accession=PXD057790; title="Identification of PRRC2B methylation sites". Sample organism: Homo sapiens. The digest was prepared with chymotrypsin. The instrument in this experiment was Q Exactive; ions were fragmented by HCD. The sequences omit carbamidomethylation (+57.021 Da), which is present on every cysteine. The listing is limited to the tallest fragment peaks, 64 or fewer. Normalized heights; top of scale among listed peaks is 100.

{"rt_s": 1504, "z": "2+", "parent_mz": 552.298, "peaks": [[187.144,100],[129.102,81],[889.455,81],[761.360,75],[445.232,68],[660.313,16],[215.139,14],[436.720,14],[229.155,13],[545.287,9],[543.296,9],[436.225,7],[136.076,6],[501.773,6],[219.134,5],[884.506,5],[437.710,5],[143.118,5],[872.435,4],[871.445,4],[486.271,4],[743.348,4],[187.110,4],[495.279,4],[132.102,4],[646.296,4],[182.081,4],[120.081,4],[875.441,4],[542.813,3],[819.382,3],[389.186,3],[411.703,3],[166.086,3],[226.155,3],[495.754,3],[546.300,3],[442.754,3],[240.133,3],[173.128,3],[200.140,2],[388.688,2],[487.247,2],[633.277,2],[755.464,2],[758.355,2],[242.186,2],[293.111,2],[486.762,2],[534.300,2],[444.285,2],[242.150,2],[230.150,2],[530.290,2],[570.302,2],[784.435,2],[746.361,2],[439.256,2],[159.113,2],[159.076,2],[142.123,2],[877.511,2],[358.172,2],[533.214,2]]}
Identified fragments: {"132.102": "y1", "229.155": "y2", "389.186": "y3", "545.287": "y4", "660.313": "y5", "761.360": "y6", "889.455": "y7", "445.232": "y7^2", "501.773": "y8^2", "215.139": "b2", "444.285": "b4", "875.441": "b7", "743.348": "y6-18", "871.445": "y7-18", "872.435": "y7-17", "436.225": "y7-18^2", "436.720": "y7-17^2", "187.144": "a2", "543.296": "p-18^2", "230.150": "internal-KT", "242.186": "internal-IK", "533.214": "internal-TDRC"}
Proposed sequence: TIKTDRCPL
Probability: 99%
Lower-ranked matches: none close
Chemical formula: C46H82N14O15S
Calculated mass: 1102.5805 Da
Explained intensity: 69%
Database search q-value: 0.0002
Protein match: Small ribosomal subunit protein mS35 (MRPS35, P82673)
Location: 206-214
Organism: Homo sapiens
Measured neutral mass: 1102.581 Da
Residues whose order the peaks leave open: none